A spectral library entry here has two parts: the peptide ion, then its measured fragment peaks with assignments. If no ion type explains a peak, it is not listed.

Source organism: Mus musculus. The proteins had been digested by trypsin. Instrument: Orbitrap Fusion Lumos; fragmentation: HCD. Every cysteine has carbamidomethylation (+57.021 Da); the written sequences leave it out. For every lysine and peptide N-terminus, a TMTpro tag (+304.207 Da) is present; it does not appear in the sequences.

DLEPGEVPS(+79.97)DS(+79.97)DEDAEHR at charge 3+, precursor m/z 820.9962
155.081, 8 internal-PG
175.119, 12 y1
284.124, 24 internal-EPG
305.214, 5 intact tag
312.178, 20 y2
420.241, 19 b1
441.220, 5 y3
512.257, 19 y4
533.325, 20 b2
627.284, 10 y5
634.373, 10 a3
662.368, 100 b3
756.326, 12 y6
816.441, 12 b5
871.352, 5 y7
917.489, 11 a6
940.374, 9 y8-H3PO4
945.483, 54 b6
1016.557, 5 a7
1044.552, 14 b7
1055.400, 4 y9-H3PO4
Confidence in the match: 99%

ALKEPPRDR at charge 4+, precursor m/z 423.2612
175.119, 71 y1
305.214, 47 intact tag
312.166, 16 y5-NH3^2
320.680, 87 y5^2
376.251, 100 b1
461.322, 15 b3^2
466.240, 19 internal-PPRD
525.843, 19 b4^2
526.273, 25 y4-NH3
622.341, 13 y5-H2O
623.325, 35 y5-NH3
640.351, 17 y5
Confidence in the match: 98%